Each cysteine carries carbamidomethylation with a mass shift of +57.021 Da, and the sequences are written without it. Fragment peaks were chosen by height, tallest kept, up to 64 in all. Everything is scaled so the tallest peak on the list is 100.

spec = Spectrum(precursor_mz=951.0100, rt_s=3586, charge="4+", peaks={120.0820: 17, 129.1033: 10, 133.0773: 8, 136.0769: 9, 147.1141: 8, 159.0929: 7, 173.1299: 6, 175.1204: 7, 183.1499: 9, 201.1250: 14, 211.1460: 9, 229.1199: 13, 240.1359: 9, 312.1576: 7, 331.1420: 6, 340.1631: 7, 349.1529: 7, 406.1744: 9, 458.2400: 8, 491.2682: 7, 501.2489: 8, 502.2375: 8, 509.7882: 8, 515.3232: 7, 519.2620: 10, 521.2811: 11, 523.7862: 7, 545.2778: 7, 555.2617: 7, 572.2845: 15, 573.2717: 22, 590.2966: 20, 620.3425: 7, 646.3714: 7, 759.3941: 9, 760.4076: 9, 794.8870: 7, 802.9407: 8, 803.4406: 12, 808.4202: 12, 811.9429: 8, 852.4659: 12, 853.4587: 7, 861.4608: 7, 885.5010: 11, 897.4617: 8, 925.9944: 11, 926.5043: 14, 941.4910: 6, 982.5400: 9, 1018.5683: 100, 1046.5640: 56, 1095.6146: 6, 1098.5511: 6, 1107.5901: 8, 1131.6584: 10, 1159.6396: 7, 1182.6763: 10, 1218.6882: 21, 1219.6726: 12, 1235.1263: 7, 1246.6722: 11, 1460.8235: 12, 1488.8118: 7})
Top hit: NSFGLAPATPLQVHAPLSPNQTVEISLPLSTVGSVMK
Assignment confidence: high
PTMs: none | Molecular formula: C170H278N44O52S | Monoisotopic mass: 3800.0182 Da | Precursor error: -1.9 ppm | Cleavages seen: 12 of 36 | Residues the ladder does not order: N1-F3, P7-V23, E24-I25, P28-L29, S30-T31, G33-M36
Peaks accounted for: 120.0820 [imm. F], 129.1033 [y1-H2O+], 147.1141 [y1+], 173.1299 [internal-LS-CO], 183.1499 [internal-PL-CO], 201.1250 [internal-LS], 211.1460 [internal-PL], 229.1199 [internal-VE], 240.1359 [internal-APA], 331.1420 [b3-H2O+], 340.1631 [internal-PNQ], 349.1529 [b3+], 406.1744 [b4+], 491.2682 [a5+], 501.2489 [b5-H2O+], 502.2375 [b5-NH3+], 509.7882 [y10++], 519.2620 [b5+], 521.2811 [y5+], 572.2845 [b6-H2O+], 573.2717 [b6-NH3+], 590.2966 [b6+], 620.3425 [y6+], 646.3714 [internal-PLQVHA], 808.4202 [y8+], 941.4910 [b19-NH3++], 1018.5683 [y10+], 1131.6584 [y11+], 1218.6882 [y12+], 1460.8235 [y14+], 1488.8118 [b29-NH3++]

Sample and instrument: The biological material was derived from Homo sapiens. Fragmentation | HCD.